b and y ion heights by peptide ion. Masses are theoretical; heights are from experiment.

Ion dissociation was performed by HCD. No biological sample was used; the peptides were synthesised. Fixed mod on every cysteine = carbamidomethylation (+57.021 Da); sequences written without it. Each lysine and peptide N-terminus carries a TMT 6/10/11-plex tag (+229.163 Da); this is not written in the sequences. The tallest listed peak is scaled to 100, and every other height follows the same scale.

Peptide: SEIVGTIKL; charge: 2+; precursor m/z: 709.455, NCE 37
317.202 30 b1+
446.245 100 b2+
489.360 57 y2+
559.329 83 b3+
602.444 23 y3+
643.908 60 b8++
658.397 63 b4+
703.492 18 y4+
715.419 23 b5+
760.513 74 y5+
816.466 35 b6+
859.581 48 y6+
929.551 22 b7+
972.665 24 y7+
1101.708 13 y8+

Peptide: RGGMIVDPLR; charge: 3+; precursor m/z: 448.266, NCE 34
175.119 23 y1+
288.203 1 y2+
316.181 6 b4++
372.723 10 b5++
385.256 68 y3+
422.257 7 b6++
479.263 5 y9++
479.771 100 b7++
500.283 5 y4+
528.297 8 b8++
599.351 6 y5+
631.355 5 b4+
712.435 2 y6+
744.439 5 b5+
958.534 4 b7+

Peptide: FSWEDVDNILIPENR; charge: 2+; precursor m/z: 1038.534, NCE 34
175.119 15 y1+
289.162 38 y2+
377.239 32 b1+
418.204 2 y3+
464.271 22 b2+
515.257 100 y4+
628.341 15 y5+
650.350 9 b3+
741.425 10 y6+
779.393 13 b4+
854.509 4 y7+
894.419 31 b5+
968.552 34 y8+
993.488 7 b6+
1083.579 5 y9+
1108.515 21 b7+
1182.648 13 y10+
1222.558 9 b8+
1297.675 4 y11+
1335.642 7 b9+
1426.717 3 y12+
1448.726 7 b10+
1561.810 5 b11+
1612.797 1 y13+
1699.829 2 y14+

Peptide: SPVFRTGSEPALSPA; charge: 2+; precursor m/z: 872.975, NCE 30
187.108 60 y2+
274.140 23 y3+
317.202 30 b1+
531.301 2 b8++
555.314 6 y6+
595.822 26 b9++
644.348 5 b10++
660.392 2 b4+
679.867 30 b11++
736.409 48 b12++
779.925 100 b13++
816.493 2 b5+
828.451 6 b14++
1061.594 1 b8+
1085.559 1 y11+
1190.637 11 b9+
1232.627 2 y12+
1331.695 1 y13+
1358.727 4 b11+
1428.748 15 y14+
1471.811 7 b12+
1558.843 11 b13+

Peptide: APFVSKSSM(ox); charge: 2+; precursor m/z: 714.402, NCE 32
166.053 2 y1+
253.085 1 y2+
301.207 100 b1+
398.260 3 b2+
544.847 14 b6++
545.328 12 b3+
564.302 14 y8++
588.363 12 b7++
631.879 21 b8++
644.397 12 b4+
697.375 3 y4+
731.429 5 b5+
784.407 10 y5+
883.476 4 y6+
1030.544 2 y7+
1127.597 30 y8+

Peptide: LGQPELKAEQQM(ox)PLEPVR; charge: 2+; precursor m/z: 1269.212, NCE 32
175.119 23 y1+
343.254 31 b1+
371.240 76 y3+
400.276 16 b2+
500.283 3 y4+
528.334 100 b3+
625.387 2 b4+
710.420 35 y6+
754.430 25 b5+
840.988 4 b11++
857.455 5 y7+
867.514 16 b6+
892.501 7 y13++
914.506 4 b12++
985.514 3 y8+
1005.548 26 y15++
1019.574 4 b14++
1069.578 5 y16++
1084.095 10 b15++
1098.088 10 y17++
1113.572 12 y9+
1182.156 3 b17++
1224.772 26 b7+
1242.615 5 y10+
1295.809 12 b8+
1313.652 7 y11+
1424.851 21 b9+
1552.910 7 b10+
1670.910 3 y12+
1680.969 7 b11+
1828.004 3 b12+

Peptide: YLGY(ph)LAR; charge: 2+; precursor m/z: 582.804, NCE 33
175.119 100 y1+
246.156 10 y2+
393.234 47 b1+
506.318 26 b2+
563.339 23 b3+
659.291 33 y5+
772.375 48 y6+
806.369 51 b4+
919.453 58 b5+
990.490 66 b6+

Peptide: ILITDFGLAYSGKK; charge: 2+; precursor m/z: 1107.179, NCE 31
343.254 54 b1+
376.276 23 y1+
456.338 70 b2+
569.422 67 b3+
670.470 24 b4+
714.934 46 y9++
772.448 9 y10++
785.497 100 b5+
790.555 21 y3+
822.972 9 y11++
877.587 35 y4+
919.545 12 b13++
932.565 38 b6+
936.056 22 y13++
989.587 21 b7+
1040.651 40 y5+
1102.671 33 b8+
1111.688 47 y6+
1173.708 30 b9+
1224.772 8 y7+
1281.793 48 y8+
1336.771 13 b10+
1423.803 8 b11+
1428.861 62 y9+
1543.888 20 y10+
1644.936 46 y11+
1758.020 20 y12+
1871.104 8 y13+

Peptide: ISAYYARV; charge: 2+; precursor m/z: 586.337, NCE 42
118.086 4 y1+
274.187 8 y2+
343.254 35 b1+
345.224 5 y3+
430.286 31 b2+
501.323 80 b3+
508.288 5 y4+
527.798 7 b7++
664.387 100 b4+
671.351 6 y5+
742.388 5 y6+
827.450 34 b5+
829.420 23 y7+
898.487 15 b6+

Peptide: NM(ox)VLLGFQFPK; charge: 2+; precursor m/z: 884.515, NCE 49
344.213 85 b1+
376.276 35 y1+
473.328 100 y2+
491.249 21 b2+
590.317 9 b3+
620.397 11 y3+
639.395 39 y9++
703.401 5 b4+
748.456 2 y4+
873.507 2 b6+
895.524 1 y5+
952.545 2 y6+